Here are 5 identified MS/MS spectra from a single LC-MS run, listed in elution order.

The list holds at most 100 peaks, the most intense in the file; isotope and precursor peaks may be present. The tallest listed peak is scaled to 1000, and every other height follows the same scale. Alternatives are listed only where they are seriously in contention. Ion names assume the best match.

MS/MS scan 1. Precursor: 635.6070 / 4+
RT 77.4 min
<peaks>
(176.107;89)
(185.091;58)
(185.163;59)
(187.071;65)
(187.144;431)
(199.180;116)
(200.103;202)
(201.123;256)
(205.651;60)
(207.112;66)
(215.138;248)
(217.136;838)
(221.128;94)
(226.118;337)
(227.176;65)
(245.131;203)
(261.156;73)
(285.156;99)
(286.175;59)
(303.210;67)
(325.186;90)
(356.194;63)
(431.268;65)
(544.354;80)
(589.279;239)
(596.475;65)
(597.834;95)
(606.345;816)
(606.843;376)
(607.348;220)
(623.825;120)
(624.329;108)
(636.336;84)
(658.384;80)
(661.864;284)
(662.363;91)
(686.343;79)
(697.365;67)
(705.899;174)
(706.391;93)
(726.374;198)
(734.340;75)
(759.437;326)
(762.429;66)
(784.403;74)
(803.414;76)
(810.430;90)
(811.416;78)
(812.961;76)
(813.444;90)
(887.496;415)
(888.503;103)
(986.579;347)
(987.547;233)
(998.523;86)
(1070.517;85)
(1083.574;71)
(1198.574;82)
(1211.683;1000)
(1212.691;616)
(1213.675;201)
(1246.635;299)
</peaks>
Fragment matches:
- 303.210: y2
- 431.268: y3
- 544.354: y4
- 658.384: y5
- 759.437: y6
- 887.496: y7
- 986.579: y8
- 1211.683: y10
- 606.345: y10^2
- 705.899: y12^2
- 762.429: y13^2
- 812.961: y14^2
- 245.131: b2
- 597.834: y10-17^2
- 661.864: y11-17^2
- 697.365: y12-17^2
- 784.403: b8-18
- 998.523: b10-18
- 217.136: a2
- 187.144: int. TL-28
- 200.103: int. AQ
- 215.138: int. TL
- 226.118: int. QP
- 285.156: int. GLN
- 286.175: int. TIA
- 325.186: int. PQV
- 356.194: int. QVQ
- 606.843: y10^2 iso1
- 607.348: y10^2 iso2
- 662.363: y11-17^2 iso1
- 888.503: y7 iso1
- 1212.691: y10 iso1
Suggested sequence: MIGLNATTLTIAQPQVQTNIQRK
Confidence in the match: very strong
Next best: none
Calculated monoisotopic mass: 2538.3952 Da; Precursor mass error: +1.5 ppm; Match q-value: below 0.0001

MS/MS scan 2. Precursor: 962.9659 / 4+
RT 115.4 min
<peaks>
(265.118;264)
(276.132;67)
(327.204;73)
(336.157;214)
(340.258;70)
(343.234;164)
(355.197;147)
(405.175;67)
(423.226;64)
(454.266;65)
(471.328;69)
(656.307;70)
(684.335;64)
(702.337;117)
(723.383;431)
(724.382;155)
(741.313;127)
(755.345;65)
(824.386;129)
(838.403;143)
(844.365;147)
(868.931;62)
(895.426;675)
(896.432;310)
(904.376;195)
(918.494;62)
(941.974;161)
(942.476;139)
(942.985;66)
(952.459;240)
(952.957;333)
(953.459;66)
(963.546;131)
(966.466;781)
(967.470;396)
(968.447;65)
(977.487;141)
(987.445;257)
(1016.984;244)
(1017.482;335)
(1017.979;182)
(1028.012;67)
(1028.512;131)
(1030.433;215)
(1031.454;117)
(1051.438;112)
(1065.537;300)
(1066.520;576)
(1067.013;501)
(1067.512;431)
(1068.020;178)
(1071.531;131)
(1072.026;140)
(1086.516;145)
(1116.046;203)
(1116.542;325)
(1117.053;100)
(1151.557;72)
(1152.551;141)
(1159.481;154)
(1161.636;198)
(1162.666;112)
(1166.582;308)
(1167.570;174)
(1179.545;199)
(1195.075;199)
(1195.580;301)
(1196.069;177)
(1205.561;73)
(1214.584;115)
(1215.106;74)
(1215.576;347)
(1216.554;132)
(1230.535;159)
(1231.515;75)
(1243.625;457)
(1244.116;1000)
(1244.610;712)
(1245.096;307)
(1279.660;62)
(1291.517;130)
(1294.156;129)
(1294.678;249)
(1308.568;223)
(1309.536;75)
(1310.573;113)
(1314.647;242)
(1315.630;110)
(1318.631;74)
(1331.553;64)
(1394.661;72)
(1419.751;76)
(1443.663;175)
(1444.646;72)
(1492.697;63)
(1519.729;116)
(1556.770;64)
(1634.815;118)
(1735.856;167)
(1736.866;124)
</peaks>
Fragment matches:
- 343.234: y3
- 471.328: y4
- 1161.636: y11
- 1634.815: y15
- 1735.856: y16
- 941.974: y17^2
- 977.487: y18^2
- 1028.012: y19^2
- 1071.531: y20^2
- 1214.584: y23^2
- 265.118: b2
- 336.157: b3
- 741.313: b6
- 904.376: b7
- 1051.438: b8
- 1308.568: b10
- 1492.697: b12
- 1291.517: b10-17
- 942.476: y17^2 iso1
- 942.985: y17^2 iso2
- 1028.512: y19^2 iso1
- 1072.026: y20^2 iso1
- 1736.866: y16 iso1
Suggested sequence: TYAYNQYFQELASQSTAFTTDEQGNASFTIKVPK
Confidence in the match: strong
Next best: none
Calculated monoisotopic mass: 3847.8217 Da; Precursor mass error: +3.3 ppm; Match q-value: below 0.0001

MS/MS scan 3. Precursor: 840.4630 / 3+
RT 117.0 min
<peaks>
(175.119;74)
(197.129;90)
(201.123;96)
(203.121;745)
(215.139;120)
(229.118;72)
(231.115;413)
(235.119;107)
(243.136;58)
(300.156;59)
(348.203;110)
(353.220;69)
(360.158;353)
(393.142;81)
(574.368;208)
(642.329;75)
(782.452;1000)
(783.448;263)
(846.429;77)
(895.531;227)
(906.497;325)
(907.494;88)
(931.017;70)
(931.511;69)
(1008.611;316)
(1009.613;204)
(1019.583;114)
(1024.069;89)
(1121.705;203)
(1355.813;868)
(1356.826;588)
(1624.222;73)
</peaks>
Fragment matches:
- 175.119: y1
- 782.452: y7
- 895.531: y8
- 1008.611: y9
- 1121.705: y10
- 1355.813: y12
- 931.017: y16^2
- 1024.069: y18^2
- 231.115: b2
- 360.158: b3
- 203.121: a2
- 197.129: int. PV
- 201.123: int. LS
- 215.139: int. EL-28
- 229.118: int. VE
- 235.119: int. PH
- 243.136: int. EL
- 348.203: int. IPH
- 393.142: int. YND
- 574.368: int. PHLLI
- 931.511: y16^2 iso1
- 1009.613: y9 iso1
- 1356.826: y12 iso1
Suggested sequence: MVELSVYNDIPHLLIPVVTNPR
Confidence in the match: strong
Next best: none
Calculated monoisotopic mass: 2518.3618 Da; Precursor mass error: +2.1 ppm; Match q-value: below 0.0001

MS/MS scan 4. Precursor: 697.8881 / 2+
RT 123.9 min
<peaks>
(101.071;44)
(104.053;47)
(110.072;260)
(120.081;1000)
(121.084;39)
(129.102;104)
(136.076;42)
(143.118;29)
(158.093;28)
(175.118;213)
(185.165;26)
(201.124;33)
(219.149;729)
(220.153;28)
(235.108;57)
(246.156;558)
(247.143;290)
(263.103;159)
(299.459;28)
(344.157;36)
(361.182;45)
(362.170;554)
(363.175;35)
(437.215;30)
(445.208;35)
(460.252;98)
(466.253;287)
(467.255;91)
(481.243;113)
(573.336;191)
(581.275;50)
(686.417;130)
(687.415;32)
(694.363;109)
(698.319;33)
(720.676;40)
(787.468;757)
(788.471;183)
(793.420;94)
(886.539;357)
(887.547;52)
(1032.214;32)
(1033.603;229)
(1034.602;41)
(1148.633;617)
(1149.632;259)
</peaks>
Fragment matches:
- 175.118: y1
- 246.156: y2
- 361.182: y3
- 460.252: y4
- 573.336: y5
- 686.417: y6
- 787.468: y7
- 886.539: y8
- 1033.603: y9
- 1148.633: y10
- 247.143: b2
- 362.170: b3
- 158.093: y1-17
- 344.157: b3-18
- 219.149: a2
- 201.124: int. VT
- 235.108: int. DF-28
- 263.103: int. DF
- 120.081: imm F
- 121.084: imm F iso1
- 220.153: a2 iso1
- 363.175: b3 iso1
- 687.415: y6 iso1
- 788.471: y7 iso1
- 887.547: y8 iso1
- 1034.602: y9 iso1
- 1149.632: y10 iso1
Suggested sequence: FVDFVTILVDAR
Confidence in the match: very strong
Next best: none
Calculated monoisotopic mass: 1393.7606 Da; Precursor mass error: +0.8 ppm; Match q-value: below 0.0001
Probably mixed in: ALHDNFSIKEGLMTTIHAYTGDQM(+15.99)VLDGPHR, 5+, precursor 697.54. Ions: b4 437.215, y4 466.253, y5 581.275, y6 694.363

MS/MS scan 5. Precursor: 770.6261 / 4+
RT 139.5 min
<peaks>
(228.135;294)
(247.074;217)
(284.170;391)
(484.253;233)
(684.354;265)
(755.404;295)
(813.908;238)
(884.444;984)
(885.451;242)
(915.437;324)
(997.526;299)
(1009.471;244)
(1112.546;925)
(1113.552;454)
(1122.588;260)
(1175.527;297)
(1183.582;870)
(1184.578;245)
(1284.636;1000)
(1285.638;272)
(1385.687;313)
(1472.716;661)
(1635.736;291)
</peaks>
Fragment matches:
- 284.170: y2
- 484.253: y4
- 755.404: y7
- 884.444: y8
- 997.526: y9
- 1112.546: y10
- 1183.582: y11
- 1284.636: y12
- 1385.687: y13
- 1472.716: y14
- 228.135: b2
- 915.437: b9
- 1175.527: b11
- 247.074: int. DM
- 885.451: y8 iso1
- 1113.552: y10 iso1
- 1184.578: y11 iso1
- 1285.638: y12 iso1
Suggested sequence: NLTDGSIVDMEVGIYSTTADIEASIAEHK
Confidence in the match: strong
Next best: none
Calculated monoisotopic mass: 3078.4703 Da; Precursor mass error: +1.6 ppm; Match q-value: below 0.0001

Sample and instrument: The biological source of the sample is Streptococcus mutans serotype C. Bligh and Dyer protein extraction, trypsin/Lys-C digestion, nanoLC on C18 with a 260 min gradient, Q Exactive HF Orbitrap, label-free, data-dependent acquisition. Conditions of this sample: material: cytoplasmic membrane; medium: Terleckyj defined medium; genotype: sfp deletion. The peptides come from proteins digested with trypsin. Data acquired on Q Exactive HF.